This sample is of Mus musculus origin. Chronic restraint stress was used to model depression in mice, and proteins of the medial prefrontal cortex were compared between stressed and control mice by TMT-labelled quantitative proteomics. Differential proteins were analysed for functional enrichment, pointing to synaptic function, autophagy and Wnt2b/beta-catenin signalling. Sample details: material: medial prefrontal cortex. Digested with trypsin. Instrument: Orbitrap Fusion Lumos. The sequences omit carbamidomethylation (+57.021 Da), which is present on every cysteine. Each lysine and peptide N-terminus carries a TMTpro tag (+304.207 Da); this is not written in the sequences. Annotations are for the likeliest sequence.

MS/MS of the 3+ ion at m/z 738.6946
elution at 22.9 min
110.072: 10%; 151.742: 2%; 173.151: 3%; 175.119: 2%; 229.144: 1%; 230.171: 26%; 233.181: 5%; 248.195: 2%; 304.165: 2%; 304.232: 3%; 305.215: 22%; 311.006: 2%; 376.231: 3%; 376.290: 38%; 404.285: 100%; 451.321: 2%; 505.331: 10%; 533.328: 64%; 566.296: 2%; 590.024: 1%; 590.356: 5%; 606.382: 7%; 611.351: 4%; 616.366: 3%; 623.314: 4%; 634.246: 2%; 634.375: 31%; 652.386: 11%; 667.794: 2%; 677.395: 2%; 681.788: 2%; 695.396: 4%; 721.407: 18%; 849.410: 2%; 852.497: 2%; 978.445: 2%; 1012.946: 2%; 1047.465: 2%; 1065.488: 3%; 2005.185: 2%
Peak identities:
y1 +K 451.32
y2 +C 611.35
y4 +LQ 852.50
b2 +CT 566.30
b3 +G 623.31
b5 +PE 849.41
b6 +E 978.45
b7 +S 1065.49
b9^2 +HC 681.79
b7-H2O 1047.47
imm. H 110.07
cleaved tag 305.22
Assignment: CTGPEESHCLQCK
Posterior probability: 90%
Modified residues: only the fixed ones
Molecular formula: C78[13C]14H150N22[15N]4O30S3
Calculated mass: 2213.0524 Da
Precursor mass error: +4.3 ppm
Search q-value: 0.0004
Protein: Protein disulfide isomerase Creld1 (Creld1, Q91XD7)
Organism: Mus musculus
Order not shown by the fragments: C1-T2, P4-E5, H8-C9, L10-Q11